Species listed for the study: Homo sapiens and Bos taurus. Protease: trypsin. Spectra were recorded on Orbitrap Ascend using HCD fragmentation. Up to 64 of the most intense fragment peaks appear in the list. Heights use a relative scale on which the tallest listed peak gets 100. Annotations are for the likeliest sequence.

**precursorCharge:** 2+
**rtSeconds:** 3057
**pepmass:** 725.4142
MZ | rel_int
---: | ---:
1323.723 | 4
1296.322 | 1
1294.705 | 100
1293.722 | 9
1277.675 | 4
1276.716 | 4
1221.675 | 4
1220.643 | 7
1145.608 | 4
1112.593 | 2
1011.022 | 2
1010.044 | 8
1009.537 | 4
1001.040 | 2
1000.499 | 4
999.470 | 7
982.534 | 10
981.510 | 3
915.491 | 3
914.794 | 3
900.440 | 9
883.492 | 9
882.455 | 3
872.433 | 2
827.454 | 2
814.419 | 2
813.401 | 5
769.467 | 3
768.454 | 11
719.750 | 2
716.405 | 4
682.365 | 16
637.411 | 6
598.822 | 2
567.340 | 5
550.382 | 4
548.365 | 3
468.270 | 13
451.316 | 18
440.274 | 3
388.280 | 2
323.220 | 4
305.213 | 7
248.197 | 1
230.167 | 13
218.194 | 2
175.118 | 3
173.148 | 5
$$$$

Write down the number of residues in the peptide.
7 residues.

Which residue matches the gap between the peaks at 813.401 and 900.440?
It works out to 87.039, which fits serine (S) (residue mass 87.032).

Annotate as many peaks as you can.
y1 at 451.316 | y2 at 550.382 | y3 at 637.411 | y4 at 768.454 | y5 at 883.492 | y6 at 982.534 | b1 at 468.270 | b2 at 567.340 | b3 at 682.365 | b4 at 813.401 | b5 at 900.440 | b6-H2O at 981.510 | a1 at 440.274 | precursor-H2O²⁺ at 716.405 | intact tag at 305.213

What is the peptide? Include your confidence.
(tmtpro)-YVDMSVK(tmtpro) (confidence 99%)

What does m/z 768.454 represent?
That's y4 at m/z 768.454, in other words the last 4 residues (MSVK), charge 1+.

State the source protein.
ATP synthase peripheral stalk subunit OSCP, mitochondrial (ATP5PO, P48047, Homo sapiens), residues 193 to 199.

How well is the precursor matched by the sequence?
Against the calculated m/z of 725.4170, the error is -3.8 ppm.